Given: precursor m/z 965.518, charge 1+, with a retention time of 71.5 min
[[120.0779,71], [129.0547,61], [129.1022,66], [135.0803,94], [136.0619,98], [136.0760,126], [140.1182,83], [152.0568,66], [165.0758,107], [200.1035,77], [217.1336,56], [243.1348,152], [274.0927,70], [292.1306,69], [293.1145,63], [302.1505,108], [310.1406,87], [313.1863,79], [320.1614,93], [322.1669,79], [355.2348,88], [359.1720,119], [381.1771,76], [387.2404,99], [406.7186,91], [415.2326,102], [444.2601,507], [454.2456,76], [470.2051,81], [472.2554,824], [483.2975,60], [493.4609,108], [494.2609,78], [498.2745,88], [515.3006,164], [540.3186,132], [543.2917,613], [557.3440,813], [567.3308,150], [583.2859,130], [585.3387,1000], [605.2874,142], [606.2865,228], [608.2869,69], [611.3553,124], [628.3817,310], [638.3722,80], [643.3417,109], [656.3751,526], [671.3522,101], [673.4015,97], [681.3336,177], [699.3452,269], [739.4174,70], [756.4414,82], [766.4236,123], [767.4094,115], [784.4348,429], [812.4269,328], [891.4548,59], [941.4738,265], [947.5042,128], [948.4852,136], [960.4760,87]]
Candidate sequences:
#1 GPFGLIAQY, near certain, 99%
Molecular formula: C47H68N10O12; Theoretical neutral mass: 964.5018 Da; Matched intensity: 56%; Backbone bonds with an ion: 6 of 8; Protein's organism: Homo sapiens
Peak assignments: 136.08 = Imm-Y; 292.13 = y2-H2O; 302.15 = b3; 310.14 = y2; 313.19 = internal IAQ; 355.23 = internal GLIA; 359.17 = b4; 381.18 = y3; 415.23 = internal PFGL; 444.26 = a5; 454.25 = b5-H2O; 472.26 = b5; 494.26 = y4; 557.34 = a6; 567.33 = b6-H2O; 585.34 = b6; 628.38 = a7; 638.37 = b7-H2O; 656.38 = b7; 756.44 = a8; 766.42 = b8-H2O; 767.41 = b8-NH3; 784.43 = b8; 891.45 = y8-NH3; 947.50 = precursor-H2O; 948.49 = precursor-NH3

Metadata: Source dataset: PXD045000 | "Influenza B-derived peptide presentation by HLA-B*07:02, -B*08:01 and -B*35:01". The sample was taken from Homo sapiens. Experimental condition: strain: C1R.B*35:01; material: B-lymphoblastoid cells; genotype: transfected with HLA-B*35:01; treatment: uninfected; extract: HLA class I peptides immunopurified with W6/32 antibody; fraction: pool 9. The peptides under study were measured in the absence of a protease digestion step. MS used: Q Exactive.